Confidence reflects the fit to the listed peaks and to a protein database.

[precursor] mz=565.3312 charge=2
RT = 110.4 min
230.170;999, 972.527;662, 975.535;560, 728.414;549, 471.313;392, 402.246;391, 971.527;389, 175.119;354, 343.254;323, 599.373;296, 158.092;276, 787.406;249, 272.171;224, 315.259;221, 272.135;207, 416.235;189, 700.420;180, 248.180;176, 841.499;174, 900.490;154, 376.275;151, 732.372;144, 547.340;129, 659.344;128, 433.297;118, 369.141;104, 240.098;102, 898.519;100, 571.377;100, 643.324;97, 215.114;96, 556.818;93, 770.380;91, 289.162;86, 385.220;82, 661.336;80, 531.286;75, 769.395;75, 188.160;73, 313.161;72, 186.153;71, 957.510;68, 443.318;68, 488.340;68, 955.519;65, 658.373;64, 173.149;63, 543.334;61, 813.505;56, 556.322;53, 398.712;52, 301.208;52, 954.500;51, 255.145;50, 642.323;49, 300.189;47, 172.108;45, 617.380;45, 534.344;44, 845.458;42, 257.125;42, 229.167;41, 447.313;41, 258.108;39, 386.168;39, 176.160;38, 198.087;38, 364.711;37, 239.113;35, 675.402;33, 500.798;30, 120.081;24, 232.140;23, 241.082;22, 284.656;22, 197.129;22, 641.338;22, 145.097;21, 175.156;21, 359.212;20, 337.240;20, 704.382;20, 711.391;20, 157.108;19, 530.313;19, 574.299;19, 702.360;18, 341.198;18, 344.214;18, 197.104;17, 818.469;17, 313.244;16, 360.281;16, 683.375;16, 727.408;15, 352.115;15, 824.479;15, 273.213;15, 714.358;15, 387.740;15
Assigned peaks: y1 (175.119); y2 (232.140); y3 (289.162); y4 (402.246); y5 (531.286); y6 (659.344); y7 (787.406); b1 (343.254); b2 (471.313); b3 (599.373); b4 (728.414); b5 (841.499); b6 (898.519); y1-H2O (157.108); y1-NH3 (158.092); y2-NH3 (215.114); y3-NH3 (272.135); y4-NH3 (385.220); y6-H2O (641.338); y6-NH3 (642.323); y7-H2O (769.395); y7-NH3 (770.380); b4-NH3 (711.391); b5-NH3 (824.479); a1 (315.259); a2 (443.318); a3 (571.377); a4 (700.420); a5 (813.505); prec-H2O++ (556.322); prec-NH3++ (556.818); int. QE-H2O (240.098); int. QQ (257.125); int. QE (258.108); int. QQE (386.168); intact tag (230.170)
Best hit: (+229.16)-LQQELGGR (confidence 99%)
PTMs: a TMT 6/10/11-plex tag on the N-terminus; Precursor error: +2.2 ppm; Explained intensity: 55%; Bonds covered: 7 of 7; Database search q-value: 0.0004; Taxon: Homo sapiens; Measured neutral mass: 1128.648 Da

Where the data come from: Biological source: Homo sapiens. Sample details: material: lung tissue; clinical group: never-smoker lung adenocarcinoma without EGFR or ALK alteration; extract: tryptic peptides, high-pH reversed-phase fraction, global proteome; fraction: 13. Proteolytic enzyme: trypsin. Tandem mass spectra were obtained on Q Exactive by means of HCD fragmentation.